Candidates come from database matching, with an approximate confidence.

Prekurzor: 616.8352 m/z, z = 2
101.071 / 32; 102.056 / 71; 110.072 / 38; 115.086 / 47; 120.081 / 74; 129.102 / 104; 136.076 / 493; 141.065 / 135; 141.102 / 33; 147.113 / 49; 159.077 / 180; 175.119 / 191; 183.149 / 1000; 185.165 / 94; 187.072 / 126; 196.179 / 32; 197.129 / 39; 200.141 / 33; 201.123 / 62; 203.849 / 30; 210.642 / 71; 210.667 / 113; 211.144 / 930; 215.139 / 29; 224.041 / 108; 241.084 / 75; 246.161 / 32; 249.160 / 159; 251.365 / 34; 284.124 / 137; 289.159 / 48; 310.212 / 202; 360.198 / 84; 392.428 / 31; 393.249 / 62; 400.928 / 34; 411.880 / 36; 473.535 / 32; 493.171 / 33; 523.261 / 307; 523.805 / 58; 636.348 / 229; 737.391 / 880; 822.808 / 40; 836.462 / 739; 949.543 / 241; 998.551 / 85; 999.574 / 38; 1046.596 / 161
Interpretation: GEPLVTLYANR
Posterior probability: 99%
Formula: C55H89N15O17
Theoretical neutral mass: 1231.6561 Da
Precursor error: -0.2 ppm
Matched intensity: 79%
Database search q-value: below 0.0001
Peaks accounted for: 175.119 y1, 289.159 y2, 360.198 y3, 523.261 y4, 636.348 y5, 737.391 y6, 836.462 y7, 949.543 y8, 1046.596 y9, 523.805 y9++, 187.072 b2, 284.124 b3, 159.077 a2, 183.149 internal-PL-CO, 197.129 internal-TL-H2O, 201.123 internal-VT, 211.144 internal-PL, 215.139 internal-TL, 310.212 internal-PLV, 102.056 immonium E, 136.076 immonium Y

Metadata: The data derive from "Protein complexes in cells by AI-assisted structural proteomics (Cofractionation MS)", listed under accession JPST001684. The sample material stems from Bacillus subtilis subsp. subtilis str. 168. Sample details: strain: 168. The peptides result from digestion with trypsin. Data were collected on Q Exactive.